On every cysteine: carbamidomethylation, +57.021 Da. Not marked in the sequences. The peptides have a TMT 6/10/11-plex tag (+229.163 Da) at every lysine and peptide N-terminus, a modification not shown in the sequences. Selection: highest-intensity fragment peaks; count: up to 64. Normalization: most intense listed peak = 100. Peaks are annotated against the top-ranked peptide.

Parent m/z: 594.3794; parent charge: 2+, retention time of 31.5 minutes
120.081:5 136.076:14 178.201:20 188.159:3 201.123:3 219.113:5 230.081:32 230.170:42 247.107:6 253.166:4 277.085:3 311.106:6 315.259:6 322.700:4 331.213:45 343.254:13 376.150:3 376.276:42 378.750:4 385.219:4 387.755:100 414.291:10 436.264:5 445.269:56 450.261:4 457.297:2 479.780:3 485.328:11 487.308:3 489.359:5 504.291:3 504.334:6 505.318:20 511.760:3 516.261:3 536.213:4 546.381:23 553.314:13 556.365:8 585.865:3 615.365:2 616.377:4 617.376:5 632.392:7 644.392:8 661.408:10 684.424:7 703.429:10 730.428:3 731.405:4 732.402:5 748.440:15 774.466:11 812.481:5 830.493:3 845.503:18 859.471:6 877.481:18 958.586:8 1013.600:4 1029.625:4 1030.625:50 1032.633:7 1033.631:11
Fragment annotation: {"230.170": "tag ion", "315.259": "a1", "343.254": "b1", "376.276": "y1", "414.291": "b2", "485.328": "b3", "487.308": "y2-NH3", "504.334": "y2", "556.365": "b4", "585.865": "p-NH3²⁺", "615.365": "y3-NH3", "632.392": "y3", "684.424": "b5", "703.429": "y4", "774.466": "y5", "812.481": "b6", "845.503": "y6"}
Match: LAAAQQK, 99%
Modified residues: only the fixed ones
Calculated mass: 1186.7440 Da
Mass error: +0.2 ppm
Share of listed intensity explained: 27%
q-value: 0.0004
Organism: Mus musculus
Observed mass: 1186.744 Da

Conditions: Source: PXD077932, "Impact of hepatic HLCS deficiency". Taxonomy: Mus musculus. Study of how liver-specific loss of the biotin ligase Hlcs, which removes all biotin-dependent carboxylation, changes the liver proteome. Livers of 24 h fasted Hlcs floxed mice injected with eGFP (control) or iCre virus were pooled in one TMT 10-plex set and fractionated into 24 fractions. Recorded for this sample: run type: fraction series; material: liver; genotype: Hlcs floxed; time: 24 h fasted; tmt mix: eGFP-injected control and iCre-injected Hlcs liver knockout; fraction: 8. Protein digestion was performed with trypsin. The instrument was Orbitrap Fusion Lumos, and the fragmentation method was HCD.